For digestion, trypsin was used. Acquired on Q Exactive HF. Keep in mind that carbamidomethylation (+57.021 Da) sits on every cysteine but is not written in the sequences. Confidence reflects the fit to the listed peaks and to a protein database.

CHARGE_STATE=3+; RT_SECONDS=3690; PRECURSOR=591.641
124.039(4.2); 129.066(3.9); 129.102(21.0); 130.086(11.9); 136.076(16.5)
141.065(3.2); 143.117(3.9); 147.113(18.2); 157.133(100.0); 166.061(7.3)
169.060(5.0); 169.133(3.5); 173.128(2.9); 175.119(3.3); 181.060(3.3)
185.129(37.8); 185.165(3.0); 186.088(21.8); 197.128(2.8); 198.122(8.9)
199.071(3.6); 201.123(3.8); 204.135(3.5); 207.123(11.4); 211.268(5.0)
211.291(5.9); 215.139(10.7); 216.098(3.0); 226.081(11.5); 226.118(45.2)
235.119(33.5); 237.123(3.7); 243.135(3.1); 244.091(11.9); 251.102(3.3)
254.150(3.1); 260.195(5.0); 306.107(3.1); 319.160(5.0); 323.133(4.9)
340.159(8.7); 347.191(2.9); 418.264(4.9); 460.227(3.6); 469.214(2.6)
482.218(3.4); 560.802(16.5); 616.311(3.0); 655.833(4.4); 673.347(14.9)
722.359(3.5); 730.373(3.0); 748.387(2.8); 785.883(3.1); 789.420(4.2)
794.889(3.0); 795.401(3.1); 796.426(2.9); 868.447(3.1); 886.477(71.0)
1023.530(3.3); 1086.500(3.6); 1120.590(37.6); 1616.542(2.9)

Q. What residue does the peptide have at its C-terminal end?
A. K (lysine).

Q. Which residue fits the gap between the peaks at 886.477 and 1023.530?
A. A gap of 137.053 fits histidine (H), residue mass 137.059.

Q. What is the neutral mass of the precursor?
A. Using (m/z − 1.00728) × 3, the mass is 1771.901 Da.

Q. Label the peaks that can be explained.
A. [(147.113, "y1 +K"), (260.195, "y2 +L"), (418.264, "y4 +GT"), (789.420, "y7 +GWQ"), (886.477, "y8 +P"), (1023.530, "y9 +H"), (1120.590, "y10 +P"), (560.802, "y10++"), (673.347, "y12++ +PQ"), (730.373, "y13++ +N"), (794.889, "y14++ +E"), (185.129, "b2 +AL"), (129.102, "y1-H2O"), (130.086, "y1-NH3"), (201.123, "y4-NH3++"), (616.311, "y11-NH3++"), (785.883, "y14-H2O++"), (157.133, "a2"), (186.088, "int. QG"), (197.128, "int. TL-H2O"), (198.122, "int. PQ-CO"), (207.123, "int. PH-CO"), (215.139, "int. TL"), (216.098, "int. EN-CO"), (226.081, "int. EN-H2O"), (226.118, "int. PQ"), (235.119, "int. PH"), (243.135, "int. LE"), (244.091, "int. EN"), (340.159, "int. NPQ"), (460.227, "int. PQPH"), (469.214, "int. PGWQ")]

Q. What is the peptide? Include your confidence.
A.
1. ALENPQPHPGWQGTLK (near certain, 99%)